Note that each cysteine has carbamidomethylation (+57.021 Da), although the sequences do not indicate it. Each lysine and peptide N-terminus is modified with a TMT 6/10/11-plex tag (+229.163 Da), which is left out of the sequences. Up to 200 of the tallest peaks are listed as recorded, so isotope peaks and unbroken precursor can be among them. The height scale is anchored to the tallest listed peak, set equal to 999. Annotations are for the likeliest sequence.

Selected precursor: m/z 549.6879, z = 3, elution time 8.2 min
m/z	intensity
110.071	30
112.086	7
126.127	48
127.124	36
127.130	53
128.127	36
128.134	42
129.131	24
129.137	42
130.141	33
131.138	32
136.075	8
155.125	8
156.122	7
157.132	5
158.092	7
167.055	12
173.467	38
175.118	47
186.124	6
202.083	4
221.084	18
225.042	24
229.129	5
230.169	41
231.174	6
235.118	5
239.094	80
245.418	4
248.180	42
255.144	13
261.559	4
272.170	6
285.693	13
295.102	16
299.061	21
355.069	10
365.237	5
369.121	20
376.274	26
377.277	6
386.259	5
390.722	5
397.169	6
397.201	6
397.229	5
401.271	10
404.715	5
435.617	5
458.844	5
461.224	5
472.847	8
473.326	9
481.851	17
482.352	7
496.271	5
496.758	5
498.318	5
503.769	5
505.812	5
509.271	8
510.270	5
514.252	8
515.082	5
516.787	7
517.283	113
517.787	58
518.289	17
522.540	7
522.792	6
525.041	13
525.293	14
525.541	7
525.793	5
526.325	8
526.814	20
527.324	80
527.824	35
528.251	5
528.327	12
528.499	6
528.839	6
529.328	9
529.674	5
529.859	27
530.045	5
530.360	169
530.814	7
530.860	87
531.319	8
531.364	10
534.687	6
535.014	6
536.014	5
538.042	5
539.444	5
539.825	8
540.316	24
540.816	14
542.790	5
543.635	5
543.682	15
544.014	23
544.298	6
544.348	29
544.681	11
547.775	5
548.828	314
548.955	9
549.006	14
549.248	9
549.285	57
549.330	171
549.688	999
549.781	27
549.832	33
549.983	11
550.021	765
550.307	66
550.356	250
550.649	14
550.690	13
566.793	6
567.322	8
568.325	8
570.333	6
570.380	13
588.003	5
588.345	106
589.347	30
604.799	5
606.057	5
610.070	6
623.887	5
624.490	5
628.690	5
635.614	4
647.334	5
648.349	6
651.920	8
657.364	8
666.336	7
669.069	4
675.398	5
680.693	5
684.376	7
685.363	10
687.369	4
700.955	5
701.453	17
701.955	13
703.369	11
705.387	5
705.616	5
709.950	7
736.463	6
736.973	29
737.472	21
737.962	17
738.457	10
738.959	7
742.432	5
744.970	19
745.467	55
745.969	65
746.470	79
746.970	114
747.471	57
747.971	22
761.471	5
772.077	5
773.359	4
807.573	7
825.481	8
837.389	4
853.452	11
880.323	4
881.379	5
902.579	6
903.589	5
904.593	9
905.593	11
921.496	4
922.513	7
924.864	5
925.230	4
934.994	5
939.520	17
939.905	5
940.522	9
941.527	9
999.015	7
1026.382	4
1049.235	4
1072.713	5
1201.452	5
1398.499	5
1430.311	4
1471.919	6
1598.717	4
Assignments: y1+ 175.118, y6+ 588.345, y7+ 703.369, y8++ 530.814, b2++ 472.847, b3++ 530.360, b6++ 651.920, b7++ 701.453, b8++ 736.973, y1-NH3+ 158.092, y2-NH3+ 229.129, y6-H2O+ 570.333, y7-H2O+ 685.363, prec-H2O+++ 543.682, prec-NH3+++ 544.014, prec+++ 549.688, imm(R-NH3) 112.086, whole tag 230.169, tag reporter 126.127, tag reporter 127.124, tag reporter 127.130, tag reporter 128.127, tag reporter 128.134, tag reporter 129.131, tag reporter 129.137, tag reporter 130.141, tag reporter 131.138, whole tag isotope 231.174, b3++ isotope 530.860, y8++ isotope 531.319, b3++ 2nd isotope 531.364, prec-NH3+++ isotope 544.348, prec-NH3+++ 2nd isotope 544.681, y6+ isotope 589.347, b7++ isotope 701.955, b8++ isotope 737.472
Assignment: KKN[+0.9840]ATAVAR [99%]
Explained intensity: 36%
Backbone bonds with an ion: 6 of 8
Protein match: 40S ribosomal protein S16-like protein (CTHT_0054540, G0SBR7)
Taxon: Chaetomium thermophilum
Measured neutral mass: 1646.042 Da
Order not shown by the fragments: A4-A6

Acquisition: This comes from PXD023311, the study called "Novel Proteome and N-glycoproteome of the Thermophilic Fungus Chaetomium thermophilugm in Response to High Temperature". The origin of the sample is Thermochaetoides thermophila. Experimental condition: strain: CGMCC 3.17990; material: mycelium; medium: CCM medium; time: 3 days growth; temperature: 30, 50 and 55 °C mixed in one TMT set; fraction: 6. Enzyme used for proteolysis: trypsin. Which instrument and fragmentation? Q Exactive Plus and HCD.